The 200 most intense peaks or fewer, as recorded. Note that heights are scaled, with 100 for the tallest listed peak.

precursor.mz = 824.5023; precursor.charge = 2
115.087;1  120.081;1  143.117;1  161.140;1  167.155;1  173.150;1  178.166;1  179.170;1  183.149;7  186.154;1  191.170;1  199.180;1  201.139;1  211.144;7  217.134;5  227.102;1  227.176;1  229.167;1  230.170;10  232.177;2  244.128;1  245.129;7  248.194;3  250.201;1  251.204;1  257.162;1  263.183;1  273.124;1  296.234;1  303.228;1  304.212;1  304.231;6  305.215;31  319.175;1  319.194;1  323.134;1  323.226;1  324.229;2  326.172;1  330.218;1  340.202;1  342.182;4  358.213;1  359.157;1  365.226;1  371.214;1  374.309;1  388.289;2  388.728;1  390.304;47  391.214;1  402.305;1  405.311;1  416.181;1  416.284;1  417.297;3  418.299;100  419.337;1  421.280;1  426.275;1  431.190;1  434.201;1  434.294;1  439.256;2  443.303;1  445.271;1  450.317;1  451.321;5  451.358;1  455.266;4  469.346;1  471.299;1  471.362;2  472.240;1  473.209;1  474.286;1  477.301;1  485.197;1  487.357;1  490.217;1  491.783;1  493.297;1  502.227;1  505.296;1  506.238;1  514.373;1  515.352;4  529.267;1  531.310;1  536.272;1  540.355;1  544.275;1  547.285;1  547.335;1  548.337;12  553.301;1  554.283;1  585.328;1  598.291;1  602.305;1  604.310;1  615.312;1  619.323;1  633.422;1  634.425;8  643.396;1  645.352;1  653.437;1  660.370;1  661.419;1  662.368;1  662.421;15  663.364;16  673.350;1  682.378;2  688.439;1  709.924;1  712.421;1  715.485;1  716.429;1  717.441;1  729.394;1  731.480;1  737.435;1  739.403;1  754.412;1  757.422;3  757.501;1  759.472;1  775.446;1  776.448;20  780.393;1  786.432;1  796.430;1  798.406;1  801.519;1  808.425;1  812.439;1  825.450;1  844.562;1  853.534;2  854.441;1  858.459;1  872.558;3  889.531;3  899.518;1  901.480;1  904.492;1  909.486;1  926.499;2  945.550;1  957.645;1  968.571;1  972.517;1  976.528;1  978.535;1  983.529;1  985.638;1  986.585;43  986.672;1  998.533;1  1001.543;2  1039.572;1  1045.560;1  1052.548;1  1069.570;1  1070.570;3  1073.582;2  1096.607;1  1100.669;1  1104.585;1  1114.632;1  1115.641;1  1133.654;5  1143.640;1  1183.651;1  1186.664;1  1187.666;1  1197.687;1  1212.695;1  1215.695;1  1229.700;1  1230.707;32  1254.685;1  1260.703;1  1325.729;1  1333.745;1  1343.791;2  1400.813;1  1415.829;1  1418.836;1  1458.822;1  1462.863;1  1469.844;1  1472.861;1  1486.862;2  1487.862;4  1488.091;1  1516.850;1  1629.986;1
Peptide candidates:
  (+304.21)-LPFPIIDD(-18.01)K(+304.21)	more likely than not
  (+304.21)-LPFPIID(-18.01)DK(+304.21)	less likely
The doubt is over which residue is modified.
Measured neutral mass: 1646.990 Da
Peaks accounted for, assuming the first: y1 (451.321) | y2 (548.337) | y3 (663.364) | y4 (776.448) | y4^2 (388.728) | y5 (889.531) | y5^2 (445.271) | y6 (986.585) | y7 (1133.654) | y8 (1230.707) | b1 (418.299) | b2 (515.352) | b3 (662.421) | b4 (759.472) | b5 (872.558) | b6 (985.638) | b7 (1100.669) | b8 (1197.687) | y1-NH3 (434.294) | y2-NH3 (531.310) | y3-H2O (645.352) | y6-H2O (968.571) | y7-H2O (1115.641) | y8-H2O (1212.695) | a1 (390.304) | a2 (487.357) | a3 (634.425) | a4 (731.480) | a5 (844.562) | a6 (957.645) | internal PI-CO (183.149) | internal II-CO (199.180) | internal PI (211.144) | internal PF-CO (217.134) | internal II (227.176) | internal PF (245.129) | internal PII (324.229) | internal PFP (342.182) | internal FPI (358.213) | internal PIID (439.256) | internal PFPI (455.266) | internal FPII (471.299) | internal PIIDD(-18.01) (536.272) | immonium F (120.081) | cleaved tag (305.215)

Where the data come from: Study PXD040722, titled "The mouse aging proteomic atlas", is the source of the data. The sample under study is from Mus musculus. Sample details: strain: C57BL/6J; genotype: wild type; mixed in run: ages 6, 15, 24 and 30 months. The protein sample was treated with trypsin for digestion. Spectra from Orbitrap Fusion Lumos.